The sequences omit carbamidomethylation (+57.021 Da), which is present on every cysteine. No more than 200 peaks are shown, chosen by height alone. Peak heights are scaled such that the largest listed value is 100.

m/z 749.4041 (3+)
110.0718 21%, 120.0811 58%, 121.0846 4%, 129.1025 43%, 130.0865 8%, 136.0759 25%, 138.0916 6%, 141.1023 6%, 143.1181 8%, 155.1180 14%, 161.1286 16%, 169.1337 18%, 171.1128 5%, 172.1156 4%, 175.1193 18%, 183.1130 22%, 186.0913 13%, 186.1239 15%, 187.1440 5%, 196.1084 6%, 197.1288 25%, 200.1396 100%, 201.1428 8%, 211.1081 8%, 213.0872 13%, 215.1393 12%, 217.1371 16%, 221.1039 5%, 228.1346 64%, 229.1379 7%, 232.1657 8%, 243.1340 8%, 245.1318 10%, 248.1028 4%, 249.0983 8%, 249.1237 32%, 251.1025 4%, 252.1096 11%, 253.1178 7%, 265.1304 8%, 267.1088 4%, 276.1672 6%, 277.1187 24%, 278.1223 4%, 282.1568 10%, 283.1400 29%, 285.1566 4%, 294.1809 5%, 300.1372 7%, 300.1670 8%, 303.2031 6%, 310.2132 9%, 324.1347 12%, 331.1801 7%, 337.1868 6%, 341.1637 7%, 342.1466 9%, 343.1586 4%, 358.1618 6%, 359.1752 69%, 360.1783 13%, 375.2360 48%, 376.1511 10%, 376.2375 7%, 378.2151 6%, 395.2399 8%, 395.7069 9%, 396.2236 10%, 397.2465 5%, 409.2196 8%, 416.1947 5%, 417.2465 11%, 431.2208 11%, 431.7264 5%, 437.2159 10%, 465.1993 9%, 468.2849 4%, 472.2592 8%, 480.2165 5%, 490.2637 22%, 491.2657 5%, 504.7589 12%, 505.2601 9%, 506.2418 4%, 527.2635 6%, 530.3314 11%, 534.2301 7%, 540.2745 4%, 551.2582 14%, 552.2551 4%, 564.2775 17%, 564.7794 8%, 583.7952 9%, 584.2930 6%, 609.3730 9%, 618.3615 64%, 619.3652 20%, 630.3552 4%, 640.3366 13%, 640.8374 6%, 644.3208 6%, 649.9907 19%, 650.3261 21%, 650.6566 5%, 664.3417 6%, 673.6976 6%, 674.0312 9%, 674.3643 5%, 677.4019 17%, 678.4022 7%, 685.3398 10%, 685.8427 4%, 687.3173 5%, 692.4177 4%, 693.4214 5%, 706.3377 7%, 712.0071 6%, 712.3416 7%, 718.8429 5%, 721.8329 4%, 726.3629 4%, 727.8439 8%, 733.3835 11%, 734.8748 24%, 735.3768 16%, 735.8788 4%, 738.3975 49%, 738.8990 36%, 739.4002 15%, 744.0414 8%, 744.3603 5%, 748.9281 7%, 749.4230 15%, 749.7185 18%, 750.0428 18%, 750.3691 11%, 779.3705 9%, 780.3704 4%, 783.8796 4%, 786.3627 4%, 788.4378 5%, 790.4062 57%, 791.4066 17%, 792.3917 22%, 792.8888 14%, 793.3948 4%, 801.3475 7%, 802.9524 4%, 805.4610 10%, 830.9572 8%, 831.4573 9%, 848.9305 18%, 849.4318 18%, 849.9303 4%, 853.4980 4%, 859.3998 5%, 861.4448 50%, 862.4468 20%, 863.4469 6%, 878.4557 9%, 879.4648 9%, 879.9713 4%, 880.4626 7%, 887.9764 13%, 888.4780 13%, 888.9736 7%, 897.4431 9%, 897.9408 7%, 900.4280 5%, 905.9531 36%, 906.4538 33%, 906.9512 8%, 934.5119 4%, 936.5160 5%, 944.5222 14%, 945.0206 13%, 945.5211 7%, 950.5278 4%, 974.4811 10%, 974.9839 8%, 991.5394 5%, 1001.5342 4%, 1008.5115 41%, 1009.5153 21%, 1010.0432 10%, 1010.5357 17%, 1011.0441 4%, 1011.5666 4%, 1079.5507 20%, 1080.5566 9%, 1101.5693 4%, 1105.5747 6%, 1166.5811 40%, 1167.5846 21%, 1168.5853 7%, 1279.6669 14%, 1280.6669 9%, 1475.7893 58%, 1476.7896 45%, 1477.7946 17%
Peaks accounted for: 200.1396 [a_2+], 359.1752 [b_3+], 228.1346 [b_2+], 618.3615 [y_5+], 120.0811 [Imm-F], 1475.7893 [y_14+], 790.4062 [y_7+], 861.4448 [y_8+], 738.3975 [y_14++], 375.2360 [y_3+], 1476.7896 [y_14+ isotope], 1008.5115 [y_9+], 1166.5811 [y_11+], 738.8990 [y_14++ isotope], 197.1288 [int(PV)], 490.2637 [y_4+], 1009.5153 [y_9+ isotope], 1167.5846 [y_11+ isotope], 1079.5507 [y_10+], 862.4468 [y_8+ isotope], 619.3652 [y_5+ isotope], 169.1337 [int(PV-CO)], 175.1193 [y_1+], 791.4066 [y_7+ isotope], 1477.7946 [y_14+ 2nd isotope], 217.1371 [int(LM-CO)], 739.4002 [y_14++ 2nd isotope], 186.1239 [int(GK)], 944.5222 [y_18++], 1279.6669 [y_12+], 640.3366 [y_12++], 945.0206 [y_18++ isotope], 887.9764 [y_17++], 360.1783 [b_3+ isotope], 888.4780 [y_17++ isotope], 504.7589 [y_9++], 733.3835 [y_6+], 431.2208 [y_8++], 245.1318 [int(LM)], 1010.0432 [y_19++], 342.1466 [b_3-NH3+], 310.2132 [int(PVI)], 879.4648 [y_17-NH3++], 1280.6669 [y_12+ isotope], 1080.5566 [y_10+ isotope], 395.7069 [y_7++], 674.0312 [y_19+++ isotope], 831.4573 [y_16++ isotope], 583.7952 [y_11++], 505.2601 [y_9++ isotope], 201.1428 [a_2+ isotope], 300.1670 [int(NGK)], 211.1081 [b_2-NH3+], 830.9572 [y_16++], 472.2592 [b_4+], 376.2375 [y_3+ isotope], 229.1379 [b_2+ isotope], 341.1637 [b_3-H2O+], 945.5211 [y_18++ 2nd isotope], 888.9736 [y_17++ 2nd isotope], 331.1801 [a_3+], 1168.5853 [y_11+ 2nd isotope], 863.4469 [y_8+ 2nd isotope], 276.1672 [y_2+], 584.2930 [y_11++ isotope], 673.6976 [y_19+++], 640.8374 [y_12++ isotope], 431.7264 [y_8++ isotope], 491.2657 [y_4+ isotope], 674.3643 [y_19+++ 2nd isotope], 416.1947 [int(MLNG)], 397.2465 [int(PVIS)], 1001.5342 [y_19-NH3++], 879.9713 [y_17-NH3++ isotope], 121.0846 [Imm-F isotope], 285.1566 [int(LNG)], 540.2745 [y_10++], 468.2849 [int(PVISA)]
Best hit: NLMLNGKPVISAFAGDKDVTR, 99%
Modifications: none
Chemical formula: C98H164N28O30S
Theoretical neutral mass: 2245.1889 Da
Mass error: +0.7 ppm
Cleavages seen: 17 of 20
Protein's organism: Homo sapiens
Observed mass: 2245.190 Da
Order not shown by the fragments: N1-L2, G6-K7, P8-V9

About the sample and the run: Biological source: Homo sapiens. MS/MS fragmentation: HCD.